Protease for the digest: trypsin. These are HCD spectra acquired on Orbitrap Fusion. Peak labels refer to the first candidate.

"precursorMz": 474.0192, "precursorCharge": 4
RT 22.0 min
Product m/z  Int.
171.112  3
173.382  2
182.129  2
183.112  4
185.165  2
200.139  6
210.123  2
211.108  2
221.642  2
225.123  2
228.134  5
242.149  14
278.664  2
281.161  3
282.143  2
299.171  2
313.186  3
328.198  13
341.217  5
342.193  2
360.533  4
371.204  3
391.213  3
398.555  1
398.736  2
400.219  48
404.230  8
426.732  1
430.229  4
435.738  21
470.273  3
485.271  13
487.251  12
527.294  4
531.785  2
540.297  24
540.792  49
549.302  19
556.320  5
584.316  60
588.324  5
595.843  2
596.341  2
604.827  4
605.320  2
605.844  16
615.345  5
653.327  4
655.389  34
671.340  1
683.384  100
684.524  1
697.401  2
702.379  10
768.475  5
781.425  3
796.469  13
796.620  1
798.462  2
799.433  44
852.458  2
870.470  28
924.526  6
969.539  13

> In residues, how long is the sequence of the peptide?
Length: 19 residues.

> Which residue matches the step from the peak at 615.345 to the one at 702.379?
Subtraction gives 87.034, which matches the residue mass of serine (S) (87.032).

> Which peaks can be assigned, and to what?
683.384 (b7), 584.316 (b6), 540.792 (y11-NH3 2+), 400.219 (y8 2+), 799.433 (y8), 655.389 (a7), 870.470 (y9), 540.297 (y11-H2O 2+), 435.738 (y9 2+), 549.302 (y11 2+), 605.844 (y12 2+), 242.149 (int IQ), 485.271 (y10 2+), 796.469 (b8), 969.539 (y10), 487.251 (y5), 702.379 (y7), 404.230 (y12 3+), 924.526 (b9), 200.139 (int QV-CO), 228.134 (int QV), 768.475 (a8), 556.320 (a6), 615.345 (y6), 341.217 (int VIQ), 527.294 (b5), 430.229 (y4), 171.112 (int VA), 313.186 (int PSK), 470.273 (b4), 781.425 (y8-H2O), 391.213 (y8-H2O 2+), 371.204 (b3), 299.171 (int QVA), 596.341 (b12 2+), 342.193 (b7 2+), 852.458 (y9-H2O), 398.736 (b8 2+), 426.732 (y9-H2O 2+)

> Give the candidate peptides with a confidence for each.
VRDVGGVIQVAPSKGPGQ[Deamidated]K
ID confidence: 0.95

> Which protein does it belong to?
Foldase protein PrsA (prsA, A0A0D8FUV8), residues 309 to 327.

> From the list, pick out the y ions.
y4, y5, y6, y7, y8, y9, y10, y11 and y12.

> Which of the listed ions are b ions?
b3, b4, b5, b6, b7, b8, b9 and b12.